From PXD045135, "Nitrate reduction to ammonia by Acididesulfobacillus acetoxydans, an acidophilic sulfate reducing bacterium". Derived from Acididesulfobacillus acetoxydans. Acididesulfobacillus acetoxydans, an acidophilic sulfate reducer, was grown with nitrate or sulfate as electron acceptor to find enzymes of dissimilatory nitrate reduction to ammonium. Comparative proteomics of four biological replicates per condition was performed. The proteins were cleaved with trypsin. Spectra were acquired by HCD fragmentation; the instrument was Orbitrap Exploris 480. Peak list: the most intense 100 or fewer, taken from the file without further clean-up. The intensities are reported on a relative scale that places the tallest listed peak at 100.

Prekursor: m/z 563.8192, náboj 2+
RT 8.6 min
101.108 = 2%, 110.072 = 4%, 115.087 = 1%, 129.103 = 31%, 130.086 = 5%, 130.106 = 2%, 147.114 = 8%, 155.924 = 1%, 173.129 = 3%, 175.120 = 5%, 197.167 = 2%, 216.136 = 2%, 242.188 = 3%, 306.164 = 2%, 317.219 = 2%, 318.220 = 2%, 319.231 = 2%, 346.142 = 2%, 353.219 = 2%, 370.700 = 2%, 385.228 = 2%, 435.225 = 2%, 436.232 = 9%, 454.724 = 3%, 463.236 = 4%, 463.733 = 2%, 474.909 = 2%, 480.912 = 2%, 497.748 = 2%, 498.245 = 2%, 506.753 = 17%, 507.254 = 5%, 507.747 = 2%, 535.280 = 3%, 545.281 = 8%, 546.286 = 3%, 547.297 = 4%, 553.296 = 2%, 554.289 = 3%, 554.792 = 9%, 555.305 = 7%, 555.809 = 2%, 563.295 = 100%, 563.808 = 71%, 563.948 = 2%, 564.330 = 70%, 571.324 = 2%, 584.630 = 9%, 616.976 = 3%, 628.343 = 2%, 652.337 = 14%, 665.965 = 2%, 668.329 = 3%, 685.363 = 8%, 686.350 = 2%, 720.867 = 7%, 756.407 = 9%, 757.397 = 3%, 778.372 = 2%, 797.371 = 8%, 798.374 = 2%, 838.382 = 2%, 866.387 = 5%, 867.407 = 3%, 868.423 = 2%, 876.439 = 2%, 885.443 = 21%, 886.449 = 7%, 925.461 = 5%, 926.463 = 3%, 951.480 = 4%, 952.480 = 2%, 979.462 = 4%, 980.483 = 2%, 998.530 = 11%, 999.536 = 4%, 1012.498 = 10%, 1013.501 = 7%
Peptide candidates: {"KLEAGGPGIER": "99%"}
Modified residues: none | Formula: C48H83N15O16 | Protein's organism: Acididesulfobacillus acetoxydans
Fragment matches: a1 = 101.108, y1 = 175.120, b2 = 242.188, y6-NH3 2+ = 306.164, b3-H2O = 353.219, y5-NH3 = 554.289, prec-NH3 2+ = 555.305, prec-NH3 2+ isotope = 555.809, y5 = 571.324, y6 = 628.343, y7-NH3 = 668.329, y7 = 685.363, y8 = 756.407, y9-NH3 = 868.423, y9 = 885.443, y9 isotope = 886.449, y10 = 998.530, y10 isotope = 999.536